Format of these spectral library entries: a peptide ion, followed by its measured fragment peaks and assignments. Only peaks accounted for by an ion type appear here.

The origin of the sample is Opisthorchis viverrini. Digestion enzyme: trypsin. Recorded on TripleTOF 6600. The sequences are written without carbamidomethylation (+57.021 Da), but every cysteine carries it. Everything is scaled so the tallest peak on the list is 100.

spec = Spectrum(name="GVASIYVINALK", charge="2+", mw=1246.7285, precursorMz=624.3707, peak_mz=np.array([129.099, 157.098, 158.099, 228.131, 315.163, 400.254, 410.237, 428.245, 445.274, 467.287, 558.359, 573.302, 657.420, 803.454, 820.491, 933.585, 1020.601]), intensity=np.array([46, 68, 15, 24, 14, 24, 32, 25, 9, 9, 27, 23, 41, 18, 100, 18, 68]), annotation=["a2", "b2", "b2+i", "b3", "b4", "a5", "b5-H2O", "b5", "y4", "y8²⁺", "y5", "b6-H2O", "y6", "b8", "y7", "y8", "y9"])
Chance of being right: 99%